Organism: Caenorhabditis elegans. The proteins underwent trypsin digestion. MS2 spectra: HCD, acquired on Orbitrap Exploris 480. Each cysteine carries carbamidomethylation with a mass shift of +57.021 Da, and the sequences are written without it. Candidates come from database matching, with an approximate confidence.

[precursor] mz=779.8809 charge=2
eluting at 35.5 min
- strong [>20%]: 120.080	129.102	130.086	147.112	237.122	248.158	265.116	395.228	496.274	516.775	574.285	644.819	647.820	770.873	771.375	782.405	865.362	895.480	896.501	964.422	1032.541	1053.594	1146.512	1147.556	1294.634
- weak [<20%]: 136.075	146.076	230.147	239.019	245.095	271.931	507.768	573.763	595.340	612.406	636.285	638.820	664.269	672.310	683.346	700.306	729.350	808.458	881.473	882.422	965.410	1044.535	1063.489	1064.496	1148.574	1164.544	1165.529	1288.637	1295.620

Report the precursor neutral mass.
The m/z less the proton mass (1.00728), all multiplied by 2, is 1557.747 Da.

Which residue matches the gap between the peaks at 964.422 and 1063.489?
The gap is 99.067, which matches valine (V), residue mass 99.068.

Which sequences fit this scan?
1. TYFDHSNVVTFTK, 0.99

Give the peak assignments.
120.080 (F immonium), 129.102 (y1-18), 130.086 (y1-17), 136.075 (Y immonium), 147.112 (y1), 230.147 (y2-18), 237.122 (a2), 248.158 (y2), 265.116 (b2), 395.228 (y3), 496.274 (y4), 507.768 (y9-18^2+), 516.775 (y9^2+), 573.763 (b10-18^2+), 574.285 (y10^2+), 595.340 (y5), 638.820 (y11-18^2+), 647.820 (y11^2+), 664.269 (b5), 729.350 (y12^2+), 770.873 (precursor-18^2+), 771.375 (precursor-17^2+), 808.458 (y7), 895.480 (y8), 964.422 (b8), 1032.541 (y9), 1063.489 (b9), 1064.496 (b9 13C), 1146.512 (b10-18), 1147.556 (y10), 1164.544 (b10), 1294.634 (y11)